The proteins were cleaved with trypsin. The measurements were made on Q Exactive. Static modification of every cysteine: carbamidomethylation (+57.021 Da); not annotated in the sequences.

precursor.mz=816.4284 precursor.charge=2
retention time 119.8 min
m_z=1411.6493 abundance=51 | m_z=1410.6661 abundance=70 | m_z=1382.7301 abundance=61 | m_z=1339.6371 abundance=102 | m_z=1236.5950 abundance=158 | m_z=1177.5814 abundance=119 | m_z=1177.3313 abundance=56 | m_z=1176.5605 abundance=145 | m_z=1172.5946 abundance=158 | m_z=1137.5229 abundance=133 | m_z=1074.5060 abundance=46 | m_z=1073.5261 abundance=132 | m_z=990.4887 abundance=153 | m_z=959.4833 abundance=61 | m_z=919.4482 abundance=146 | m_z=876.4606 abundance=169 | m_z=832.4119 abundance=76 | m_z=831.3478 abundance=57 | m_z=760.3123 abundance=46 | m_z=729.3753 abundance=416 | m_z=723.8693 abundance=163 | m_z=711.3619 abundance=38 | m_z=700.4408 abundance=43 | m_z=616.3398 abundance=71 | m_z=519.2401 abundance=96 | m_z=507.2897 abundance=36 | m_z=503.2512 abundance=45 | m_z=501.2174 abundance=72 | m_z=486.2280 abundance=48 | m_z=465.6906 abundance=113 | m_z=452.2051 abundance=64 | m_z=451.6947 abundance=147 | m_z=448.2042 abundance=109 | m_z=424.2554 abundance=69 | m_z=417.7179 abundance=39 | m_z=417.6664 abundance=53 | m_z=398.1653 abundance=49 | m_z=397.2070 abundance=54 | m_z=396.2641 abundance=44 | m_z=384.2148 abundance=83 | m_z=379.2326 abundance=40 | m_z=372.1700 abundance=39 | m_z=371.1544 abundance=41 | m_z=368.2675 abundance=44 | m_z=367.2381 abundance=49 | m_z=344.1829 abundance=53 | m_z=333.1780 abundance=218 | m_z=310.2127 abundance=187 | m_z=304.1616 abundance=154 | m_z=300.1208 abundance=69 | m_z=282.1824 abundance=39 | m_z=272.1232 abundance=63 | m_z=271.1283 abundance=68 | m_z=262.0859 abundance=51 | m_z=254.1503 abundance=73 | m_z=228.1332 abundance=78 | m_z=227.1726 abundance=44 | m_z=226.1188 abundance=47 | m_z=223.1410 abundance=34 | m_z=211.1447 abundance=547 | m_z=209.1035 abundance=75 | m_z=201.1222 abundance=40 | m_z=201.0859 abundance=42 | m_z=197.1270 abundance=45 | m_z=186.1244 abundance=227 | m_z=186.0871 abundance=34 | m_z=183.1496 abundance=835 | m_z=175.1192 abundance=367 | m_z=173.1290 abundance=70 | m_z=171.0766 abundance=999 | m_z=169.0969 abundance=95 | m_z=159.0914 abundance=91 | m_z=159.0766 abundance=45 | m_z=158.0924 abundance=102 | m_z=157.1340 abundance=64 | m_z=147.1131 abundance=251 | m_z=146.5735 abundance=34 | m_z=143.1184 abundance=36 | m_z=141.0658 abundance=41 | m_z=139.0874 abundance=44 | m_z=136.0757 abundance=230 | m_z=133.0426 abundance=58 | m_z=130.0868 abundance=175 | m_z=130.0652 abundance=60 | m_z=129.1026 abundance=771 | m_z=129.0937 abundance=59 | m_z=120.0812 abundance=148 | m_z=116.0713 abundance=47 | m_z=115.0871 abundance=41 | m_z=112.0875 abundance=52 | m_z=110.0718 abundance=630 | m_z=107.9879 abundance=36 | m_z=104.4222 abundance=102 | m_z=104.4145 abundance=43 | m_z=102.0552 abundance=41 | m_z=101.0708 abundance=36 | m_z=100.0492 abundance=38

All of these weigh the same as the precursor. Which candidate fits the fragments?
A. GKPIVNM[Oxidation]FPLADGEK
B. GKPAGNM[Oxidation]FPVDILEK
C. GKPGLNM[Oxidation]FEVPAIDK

Best fit: A
b and y ions with a match: 11 for A, 3 for B and 4 for C.

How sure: 99%
Ions assigned: 102.06 (imm E), 120.08 (imm F), 129.10 (y(1)-H2O), 130.09 (y(1)-NH3), 147.11 (y(1)), 169.10 (b(2)-NH3), 186.12 (b(2)), 282.18 (int PLA), 310.21 (int PIV), 333.18 (y(3)), 368.27 (a(4)), 379.23 (b(4)-NH3), 396.26 (b(4)), 397.21 (int PLAD), 424.26 (int PIVN), 448.20 (y(4)), 519.24 (y(5)), 711.36 (y(7)-H2O), 723.87 (y(13)^2), 729.38 (y(7)), 876.46 (y(8)), 959.48 (y(9)-CH4SO), 1073.53 (y(10)-CH4SO), 1137.52 (y(10)), 1172.59 (y(11)-CH4SO), 1236.60 (y(11)), 1382.73 (y(13)-CH4SO)